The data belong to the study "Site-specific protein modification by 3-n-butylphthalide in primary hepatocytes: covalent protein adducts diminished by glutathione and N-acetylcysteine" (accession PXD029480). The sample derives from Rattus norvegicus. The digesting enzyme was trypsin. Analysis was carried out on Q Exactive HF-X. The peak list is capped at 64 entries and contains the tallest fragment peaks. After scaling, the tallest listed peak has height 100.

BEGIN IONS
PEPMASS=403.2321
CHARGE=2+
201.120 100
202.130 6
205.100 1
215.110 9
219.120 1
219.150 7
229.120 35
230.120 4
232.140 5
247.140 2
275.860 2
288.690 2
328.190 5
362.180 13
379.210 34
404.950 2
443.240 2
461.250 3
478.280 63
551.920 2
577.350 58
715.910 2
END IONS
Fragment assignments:
m/z 232.140: y2 +GR
m/z 379.210: y3 +F
m/z 478.280: y4 +V
m/z 577.350: y5 +V
m/z 229.120: b2 +DL
m/z 328.190: b3 +V
m/z 362.180: y3-17
m/z 461.250: y4-17
m/z 205.100: internal-FG
Ranking:
* DLVVFGR (prob. 0.95)
Mods: none | Calculated mass: 804.4494 Da | Precursor mass error: +0.3 ppm | Bonds covered: 4 of 6 | Protein: Succinate dehydrogenase [ubiquinone] flavoprotein subunit, mitochondrial (Sdha, Q920L2) | Residues: 451-457 | Organism: Rattus norvegicus | Peptide ends: one end was not made by the enzyme